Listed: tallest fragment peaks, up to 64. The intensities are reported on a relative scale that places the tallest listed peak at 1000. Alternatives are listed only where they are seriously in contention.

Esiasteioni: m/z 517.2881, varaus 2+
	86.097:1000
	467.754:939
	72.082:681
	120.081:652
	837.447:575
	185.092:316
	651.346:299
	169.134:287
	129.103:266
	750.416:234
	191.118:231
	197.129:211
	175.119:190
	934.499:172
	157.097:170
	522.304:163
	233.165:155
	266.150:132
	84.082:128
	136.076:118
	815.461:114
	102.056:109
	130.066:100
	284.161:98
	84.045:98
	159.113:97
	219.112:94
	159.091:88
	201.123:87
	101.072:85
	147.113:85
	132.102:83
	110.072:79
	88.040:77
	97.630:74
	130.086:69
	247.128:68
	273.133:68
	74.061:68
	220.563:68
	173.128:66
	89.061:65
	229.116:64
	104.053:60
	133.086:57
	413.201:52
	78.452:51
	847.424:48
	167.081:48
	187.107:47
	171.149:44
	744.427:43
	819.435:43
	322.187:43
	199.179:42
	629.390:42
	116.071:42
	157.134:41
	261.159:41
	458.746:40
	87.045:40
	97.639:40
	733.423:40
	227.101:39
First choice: VPSVESLFR
Confidence in the match: 99%
Elemental formula: C47H76N12O14; Calculated mass: 1032.5604 Da; Intensity explained: 73%; Bonds covered: 7 of 8; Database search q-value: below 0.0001; Protein match: Golgin subfamily A member 4 (GOLGA4, Q13439); Location: 69-77; Taxon: Homo sapiens; Residues the ladder does not order: S6-L7
Peak annotations:
- 72.082: immonium V
- 84.045: immonium E-H2O
- 86.097: immonium L/I
- 102.056: immonium E
- 120.081: immonium F
- 157.097: internal PS-CO
- 159.113: internal SV-CO
- 167.081: internal PS-H2O
- 169.134: a2+
- 173.128: internal SL-CO
- 175.119: y1+
- 185.092: internal PS
- 187.107: internal SV
- 197.129: b2+
- 201.123: internal SL
- 229.116: internal VE
- 233.165: internal LF-CO
- 261.159: internal LF
- 266.150: b3-H2O+
- 284.161: b3+
- 322.187: y2+
- 413.201: internal PSVE
- 458.746: y8-H2O++
- 467.754: y8++
- 522.304: y4+
- 651.346: y5+
- 750.416: y6+
- 819.435: y7-H2O+
- 837.447: y7+
- 934.499: y8+

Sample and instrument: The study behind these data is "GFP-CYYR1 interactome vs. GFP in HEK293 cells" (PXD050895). Sample organism: Homo sapiens. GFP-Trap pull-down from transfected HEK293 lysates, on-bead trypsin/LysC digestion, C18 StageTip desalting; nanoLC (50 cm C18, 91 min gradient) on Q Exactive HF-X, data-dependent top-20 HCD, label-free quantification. Sample conditions: strain: HEK293; material: cell lysate; extract: GFP-Trap affinity pull-down. Proteolysis was carried out with trypsin. Run on Q Exactive HF-X, fragmented with HCD.